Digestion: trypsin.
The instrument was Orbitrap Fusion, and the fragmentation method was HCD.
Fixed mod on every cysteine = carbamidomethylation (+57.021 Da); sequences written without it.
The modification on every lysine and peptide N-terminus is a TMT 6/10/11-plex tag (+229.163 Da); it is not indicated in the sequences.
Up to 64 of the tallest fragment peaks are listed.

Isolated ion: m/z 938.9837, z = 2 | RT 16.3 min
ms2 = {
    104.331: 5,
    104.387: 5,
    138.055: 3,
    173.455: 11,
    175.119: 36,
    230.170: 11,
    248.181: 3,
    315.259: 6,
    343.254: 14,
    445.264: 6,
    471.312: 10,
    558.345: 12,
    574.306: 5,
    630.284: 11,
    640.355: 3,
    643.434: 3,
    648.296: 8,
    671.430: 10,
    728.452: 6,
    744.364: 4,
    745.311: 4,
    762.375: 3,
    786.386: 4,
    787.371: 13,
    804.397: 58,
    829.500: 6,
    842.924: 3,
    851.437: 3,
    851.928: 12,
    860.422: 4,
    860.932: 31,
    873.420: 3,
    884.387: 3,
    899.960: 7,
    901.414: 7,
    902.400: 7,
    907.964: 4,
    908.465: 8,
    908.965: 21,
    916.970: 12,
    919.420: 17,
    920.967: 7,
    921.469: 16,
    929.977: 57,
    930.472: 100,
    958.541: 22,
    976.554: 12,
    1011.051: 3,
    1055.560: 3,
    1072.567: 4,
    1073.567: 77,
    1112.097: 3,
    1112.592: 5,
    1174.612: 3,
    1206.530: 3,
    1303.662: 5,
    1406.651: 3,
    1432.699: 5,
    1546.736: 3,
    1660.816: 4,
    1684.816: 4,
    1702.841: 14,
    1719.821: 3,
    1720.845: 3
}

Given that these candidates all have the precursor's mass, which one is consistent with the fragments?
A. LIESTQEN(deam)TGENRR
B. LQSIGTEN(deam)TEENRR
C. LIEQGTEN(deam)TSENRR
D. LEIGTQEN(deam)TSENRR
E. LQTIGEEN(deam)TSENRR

(B)
Match counts for b and y ions: 9 for A, 21 for B, 10 for C, 10 for D and 12 for E.

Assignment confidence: 99%
Peak identities:
175.119  y(1)
230.170  tag ion
315.259  a(1)
343.254  b(1)
445.264  y(3)
471.312  b(2)
558.345  b(3)
574.306  y(4)
643.434  a(4)
671.430  b(4)
728.452  b(5)
786.386  y(6)-H2O
787.371  y(6)-NH3
804.397  y(6)
829.500  b(6)
842.924  b(13)-H2O++
851.928  b(13)++
901.414  y(7)-H2O
902.400  y(7)-NH3
919.420  y(7)
929.977  parent-H2O++
930.472  parent-NH3++
958.541  b(7)
1055.560  b(8)-H2O
1073.567  b(8)
1174.612  b(9)
1206.530  y(10)
1303.662  b(10)
1406.651  y(12)
1432.699  b(11)
1546.736  b(12)
1684.816  b(13)-H2O
1702.841  b(13)